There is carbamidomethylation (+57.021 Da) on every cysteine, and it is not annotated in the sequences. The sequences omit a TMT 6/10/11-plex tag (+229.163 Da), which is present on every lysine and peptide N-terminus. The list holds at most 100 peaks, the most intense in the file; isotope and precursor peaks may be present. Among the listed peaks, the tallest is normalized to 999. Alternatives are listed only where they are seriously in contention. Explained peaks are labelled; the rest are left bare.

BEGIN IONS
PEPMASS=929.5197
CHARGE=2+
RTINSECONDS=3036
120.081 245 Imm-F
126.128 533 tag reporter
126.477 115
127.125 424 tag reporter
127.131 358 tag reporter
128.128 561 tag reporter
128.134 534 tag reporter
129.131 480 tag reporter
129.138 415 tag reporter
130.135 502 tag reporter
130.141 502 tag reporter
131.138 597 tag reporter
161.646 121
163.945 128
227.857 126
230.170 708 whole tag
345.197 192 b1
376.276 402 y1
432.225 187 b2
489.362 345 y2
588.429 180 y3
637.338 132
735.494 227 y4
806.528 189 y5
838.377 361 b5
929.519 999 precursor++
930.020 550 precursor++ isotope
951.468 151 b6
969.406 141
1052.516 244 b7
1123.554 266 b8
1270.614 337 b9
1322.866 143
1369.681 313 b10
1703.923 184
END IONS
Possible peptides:
1) DSSTW(diox)LTAFVLK (0.85)
PTMs: dioxidation on W5
Chemical formula: C80[13C]8H138N16[15N]2O25
Calculated mass: 1857.0290 Da
Precursor mass error: -2.2 ppm
Matched intensity: 91%
Bonds covered: 9 of 11
Species: Homo sapiens

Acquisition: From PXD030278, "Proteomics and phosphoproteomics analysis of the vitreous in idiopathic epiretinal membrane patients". The sample was taken from Homo sapiens. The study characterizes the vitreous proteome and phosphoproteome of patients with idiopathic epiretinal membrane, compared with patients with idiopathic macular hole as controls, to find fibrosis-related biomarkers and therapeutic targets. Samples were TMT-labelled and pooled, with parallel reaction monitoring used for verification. Recorded for this sample: material: vitreous humor. Digestion enzyme: trypsin. MS2 spectra: HCD, acquired on Orbitrap Exploris 480.